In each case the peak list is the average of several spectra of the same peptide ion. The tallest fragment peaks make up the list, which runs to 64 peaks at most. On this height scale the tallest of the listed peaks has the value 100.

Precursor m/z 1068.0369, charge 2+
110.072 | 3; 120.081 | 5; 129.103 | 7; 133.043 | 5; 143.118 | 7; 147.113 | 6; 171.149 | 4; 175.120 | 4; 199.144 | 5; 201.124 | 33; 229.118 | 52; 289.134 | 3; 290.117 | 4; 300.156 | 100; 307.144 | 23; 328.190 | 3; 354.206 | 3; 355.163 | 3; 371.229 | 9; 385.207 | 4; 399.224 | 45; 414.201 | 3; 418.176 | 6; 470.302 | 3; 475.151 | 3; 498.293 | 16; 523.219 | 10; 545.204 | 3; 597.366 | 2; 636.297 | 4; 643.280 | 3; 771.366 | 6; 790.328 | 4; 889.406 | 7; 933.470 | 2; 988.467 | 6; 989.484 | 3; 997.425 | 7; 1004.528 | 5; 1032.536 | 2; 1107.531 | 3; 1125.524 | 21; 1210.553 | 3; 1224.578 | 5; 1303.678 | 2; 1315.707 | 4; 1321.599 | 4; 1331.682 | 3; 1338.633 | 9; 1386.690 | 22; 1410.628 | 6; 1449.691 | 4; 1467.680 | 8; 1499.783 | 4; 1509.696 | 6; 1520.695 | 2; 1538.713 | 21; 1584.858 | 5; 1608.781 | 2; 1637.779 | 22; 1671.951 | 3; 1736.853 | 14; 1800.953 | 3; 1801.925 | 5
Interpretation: DIAVVVAENVPAADILSEC(+57.02)K, carrying a sodium ion in place of a proton (+21.982 Da) at an undetermined site
Estimated confidence: almost certain, 99%
From protein: Phenylalanine--tRNA ligase beta subunit (pheT, P07395)
Position in protein: 709-728
Ions assigned: 129.103 is y1-H2O+, 133.043 is imm(C(cam)), 147.113 is y1+, 171.149 is internal VV-CO, 199.144 is internal VV, 201.124 is a2+, 229.118 is b2+, 289.134 is y2-H2O+, 290.117 is y2-NH3+, 300.156 is b3+, 307.144 is y2+, 355.163 is internal PAAD, 371.229 is a4+, 399.224 is b4+, 418.176 is y3-H2O+, 470.302 is a5+, 498.293 is b5+, 523.219 is y4+, 597.366 is b6+, 636.297 is y5+, 933.470 is b9+, 1004.528 is a10+, 1032.536 is b10+, 1386.690 is b14+, 1467.680 is y13+, 1499.783 is b15+, 1520.695 is y14-H2O+, 1538.713 is y14+, 1637.779 is y15+, 1736.853 is y16+

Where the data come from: The analysed material came from Escherichia coli. Fragmentation = HCD.